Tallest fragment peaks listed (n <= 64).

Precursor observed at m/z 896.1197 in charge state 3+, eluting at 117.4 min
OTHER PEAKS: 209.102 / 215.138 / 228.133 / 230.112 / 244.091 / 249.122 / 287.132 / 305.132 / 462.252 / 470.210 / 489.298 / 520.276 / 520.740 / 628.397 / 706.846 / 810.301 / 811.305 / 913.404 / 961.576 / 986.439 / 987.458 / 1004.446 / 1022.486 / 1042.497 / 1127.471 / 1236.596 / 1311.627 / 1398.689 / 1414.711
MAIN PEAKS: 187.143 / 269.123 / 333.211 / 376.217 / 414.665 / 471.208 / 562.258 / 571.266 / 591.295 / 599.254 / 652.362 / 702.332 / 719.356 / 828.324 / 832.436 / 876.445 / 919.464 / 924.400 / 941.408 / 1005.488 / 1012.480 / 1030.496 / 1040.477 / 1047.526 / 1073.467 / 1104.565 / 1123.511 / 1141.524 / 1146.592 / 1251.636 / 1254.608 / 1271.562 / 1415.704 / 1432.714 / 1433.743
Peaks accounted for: int TL-CO at 187.143, b2 at 209.102, int TL at 215.138, int QV at 228.133, int TQ at 230.112, int EN at 244.091, int GTQ-H2O at 269.123, int GTQ at 287.132, b3-H2O at 305.132, y3 at 333.211, b7²⁺ at 414.665, y4 at 462.252, b4 at 470.210, b8²⁺ at 471.208, b9²⁺ at 520.740, b10-H2O²⁺ at 562.258, b10²⁺ at 571.266, y5 at 591.295, b5 at 599.254, y6-NH3 at 702.332, b13²⁺ at 706.846, y6 at 719.356, b7-H2O at 810.301, b7-NH3 at 811.305, b7 at 828.324, y7 at 832.436, y8 at 919.464, b8 at 941.408, a9 at 1012.480, y9-NH3 at 1030.496, b9 at 1040.477, y9 at 1047.526, b10-H2O at 1123.511, b10 at 1141.524, y10 at 1146.592, b11-H2O at 1236.596, b11 at 1254.608, b12 at 1311.627, y13-H2O at 1414.711, y13-NH3 at 1415.704, y13 at 1432.714
Peptide call: HANFENDLVTLGTQVQSIQEESVK (prob. 90%)
Formula: C115H184N32O42 | Monoisotopic mass: 2685.3246 Da | Precursor mass error: +4.7 ppm | Cleavages seen: 18 of 23 | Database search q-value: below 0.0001 | Source protein: Spectrin beta chain (MEDL_33066, A0A8S3SNE2) | Protein positions: 1764-1787 | Taxon: Mytilus edulis | Measured neutral mass: 2685.337 Da

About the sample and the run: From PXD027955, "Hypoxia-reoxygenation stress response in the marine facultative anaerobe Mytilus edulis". Organism of origin: Mytilus edulis. Sample conditions: material: digestive gland mitochondria; extract: phosphoprotein enrichment; treatment: hypoxia-reoxygenation (10 min anoxia, 15 min reoxygenation). The proteins were cleaved with trypsin. The instrument used was Q Exactive.